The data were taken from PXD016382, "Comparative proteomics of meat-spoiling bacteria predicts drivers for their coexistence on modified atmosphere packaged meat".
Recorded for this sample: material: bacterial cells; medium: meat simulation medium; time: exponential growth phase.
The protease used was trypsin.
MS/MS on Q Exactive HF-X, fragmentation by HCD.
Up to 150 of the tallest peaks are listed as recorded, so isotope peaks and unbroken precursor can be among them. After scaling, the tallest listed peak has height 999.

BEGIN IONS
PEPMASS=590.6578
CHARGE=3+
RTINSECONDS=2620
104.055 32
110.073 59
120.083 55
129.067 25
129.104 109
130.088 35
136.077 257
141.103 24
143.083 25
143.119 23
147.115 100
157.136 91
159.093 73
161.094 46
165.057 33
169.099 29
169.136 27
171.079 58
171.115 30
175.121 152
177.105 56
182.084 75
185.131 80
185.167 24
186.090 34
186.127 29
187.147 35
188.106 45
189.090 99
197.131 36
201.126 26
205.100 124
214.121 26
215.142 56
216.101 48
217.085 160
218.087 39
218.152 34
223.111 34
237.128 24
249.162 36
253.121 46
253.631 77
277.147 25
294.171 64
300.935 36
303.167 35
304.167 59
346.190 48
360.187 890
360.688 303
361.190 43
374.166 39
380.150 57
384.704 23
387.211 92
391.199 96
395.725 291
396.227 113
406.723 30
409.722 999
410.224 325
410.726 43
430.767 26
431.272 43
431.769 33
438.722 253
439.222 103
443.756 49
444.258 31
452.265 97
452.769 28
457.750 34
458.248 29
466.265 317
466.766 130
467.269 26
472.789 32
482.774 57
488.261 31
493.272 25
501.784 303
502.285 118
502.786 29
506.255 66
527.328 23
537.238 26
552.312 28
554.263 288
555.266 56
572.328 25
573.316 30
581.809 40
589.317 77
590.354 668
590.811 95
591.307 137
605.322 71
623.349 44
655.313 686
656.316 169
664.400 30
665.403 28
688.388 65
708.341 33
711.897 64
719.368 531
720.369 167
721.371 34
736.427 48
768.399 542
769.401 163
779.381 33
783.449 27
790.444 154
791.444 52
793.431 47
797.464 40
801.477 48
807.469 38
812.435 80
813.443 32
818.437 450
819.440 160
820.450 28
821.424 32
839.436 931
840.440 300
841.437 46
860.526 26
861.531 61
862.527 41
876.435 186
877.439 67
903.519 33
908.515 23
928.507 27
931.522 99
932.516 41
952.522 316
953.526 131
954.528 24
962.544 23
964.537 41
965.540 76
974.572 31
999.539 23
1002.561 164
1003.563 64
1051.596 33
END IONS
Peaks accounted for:
- 175.121: y1 +R
- 304.167: y2 +E
- 391.199: y3 +S
- 554.263: y4 +Y
- 655.313: y5 +T
- 768.399: y6 +I
- 384.704: y6^2+
- 839.436: y7 +A
- 952.522: y8 +L
- 1051.596: y9 +V
- 294.171: b2 +HR
- 506.255: b4 +PD
- 253.631: b4^2+
- 605.322: b5 +V
- 303.167: b5^2+
- 719.368: b6 +N
- 360.187: b6^2+
- 818.437: b7 +V
- 409.722: b7^2+
- 931.522: b8 +L
- 466.265: b8^2+
- 1002.561: b9 +A
- 501.784: b9^2+
- 537.238: y4-17
- 821.424: y7-18
- 277.147: b2-17
- 457.750: b8-17^2+
- 493.272: b9-17^2+
- 790.444: a7
- 974.572: a9
- 157.136: LA-28 internal
- 185.131: LA internal
- 186.127: VN-28 internal
- 187.147: IT-28 internal
- 197.131: IT-18 internal
- 214.121: VN internal
- 215.142: IT internal
- 110.073: imm. H
- 136.077: imm. Y
- 360.688: b6^2+ isotope
- 361.190: b6^2+ 2nd isotope
- 410.224: b7^2+ isotope
- 410.726: b7^2+ 2nd isotope
- 458.248: b8-17^2+ isotope
- 466.766: b8^2+ isotope
- 467.269: b8^2+ 2nd isotope
- 502.285: b9^2+ isotope
- 502.786: b9^2+ 2nd isotope
- 555.266: y4 isotope
- 656.316: y5 isotope
- 720.369: b6 isotope
- 721.371: b6 2nd isotope
- 769.401: y6 isotope
- 791.444: a7 isotope
- 819.440: b7 isotope
- 820.450: b7 2nd isotope
- 840.440: y7 isotope
- 841.437: y7 2nd isotope
- 953.526: y8 isotope
- 954.528: y8 2nd isotope
- 1003.563: b9 isotope
Best candidate: HRPDVNVLAITYSER
Match confidence: 99%
Other candidates: none close
Mods: none | Theoretical neutral mass: 1768.9220 Da | Share of listed intensity explained: 66% | Backbone bonds with an ion: 12 of 14 | Source protein: Pyruvate kinase (pyk, A0AB35G0F5) | Taxon: Leuconostoc gelidum
Probably co-isolated: TDYLVHFTGK, 2+, precursor 590.81. Ions: y1 147.115, b2 217.085, b3 380.150, y5 589.317, y6 688.388, y7 801.477, b7 876.435, y8 964.537